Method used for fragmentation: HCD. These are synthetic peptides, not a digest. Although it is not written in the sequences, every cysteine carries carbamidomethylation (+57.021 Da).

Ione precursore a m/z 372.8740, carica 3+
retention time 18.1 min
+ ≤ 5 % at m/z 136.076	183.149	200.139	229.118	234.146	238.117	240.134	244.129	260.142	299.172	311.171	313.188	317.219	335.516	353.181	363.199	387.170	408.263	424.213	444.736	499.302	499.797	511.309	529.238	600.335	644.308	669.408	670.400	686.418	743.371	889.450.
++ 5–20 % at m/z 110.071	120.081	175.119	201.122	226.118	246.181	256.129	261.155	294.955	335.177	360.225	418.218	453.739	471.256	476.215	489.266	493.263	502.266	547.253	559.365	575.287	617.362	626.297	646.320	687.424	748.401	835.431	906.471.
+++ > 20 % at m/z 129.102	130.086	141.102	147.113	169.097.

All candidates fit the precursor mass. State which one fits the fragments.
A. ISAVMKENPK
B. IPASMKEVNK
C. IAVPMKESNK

Best fit: B
Matched b and y ions per candidate: 4 for A, 11 for B and 3 for C.

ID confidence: confident
Matched peaks:
129.102: y(1)-H2O
147.113: y(1)
130.086: y(1)-NH3
835.431: y(7)
502.266: y(9)²⁺
256.129: int. PAS
489.266: y(4)
261.155: y(2)
453.739: y(8)²⁺
906.471: y(8)
617.362: y(5)
418.218: y(7)²⁺
360.225: y(3)
335.177: y(9)³⁺
476.215: int. SMKE
748.401: y(6)
471.256: y(4)-H2O
493.263: y(9)-H2O²⁺
244.129: y(2)-NH3
644.308: int. PASMKE
238.117: int. PAS-H2O
889.450: y(8)-NH3
600.335: y(5)-NH3
387.170: int. PASM
444.736: y(8)-H2O²⁺
183.149: a(2)